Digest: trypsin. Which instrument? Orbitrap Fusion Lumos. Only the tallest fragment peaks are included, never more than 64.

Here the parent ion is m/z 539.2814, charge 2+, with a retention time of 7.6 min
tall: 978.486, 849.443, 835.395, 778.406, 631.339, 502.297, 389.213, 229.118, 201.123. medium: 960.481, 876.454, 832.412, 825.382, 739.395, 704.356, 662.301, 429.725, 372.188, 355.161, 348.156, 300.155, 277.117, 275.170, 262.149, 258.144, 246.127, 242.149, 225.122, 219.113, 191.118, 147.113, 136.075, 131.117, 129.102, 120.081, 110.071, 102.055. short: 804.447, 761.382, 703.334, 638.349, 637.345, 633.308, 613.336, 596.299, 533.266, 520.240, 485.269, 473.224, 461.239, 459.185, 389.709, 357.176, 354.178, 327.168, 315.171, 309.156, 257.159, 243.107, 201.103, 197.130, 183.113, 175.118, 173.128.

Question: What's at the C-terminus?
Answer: Lysine (K).

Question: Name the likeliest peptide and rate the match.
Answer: VEAFELNQK
Match probability: 99%

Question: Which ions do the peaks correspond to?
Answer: 147.113 = y1 | 275.170 = y2 | 389.213 = y3 | 502.297 = y4 | 631.339 = y5 | 778.406 = y6 | 389.709 = y6^2+ | 849.443 = y7 | 978.486 = y8 | 229.118 = b2 | 300.155 = b3 | 129.102 = y1-H2O | 257.159 = y2-H2O | 258.144 = y2-NH3 | 372.188 = y3-NH3 | 485.269 = y4-NH3 | 761.382 = y6-NH3 | 832.412 = y7-NH3 | 960.481 = y8-H2O | 201.123 = a2 | 191.118 = internal AF-CO | 219.113 = internal AF | 243.107 = internal NQ | 277.117 = internal FE | 348.156 = internal EAF | 357.176 = internal ELN | 461.239 = internal AFEL | 102.055 = imm. E | 120.081 = imm. F

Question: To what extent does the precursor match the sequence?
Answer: The deviation from the calculated m/z of 539.2824 is -1.8 ppm.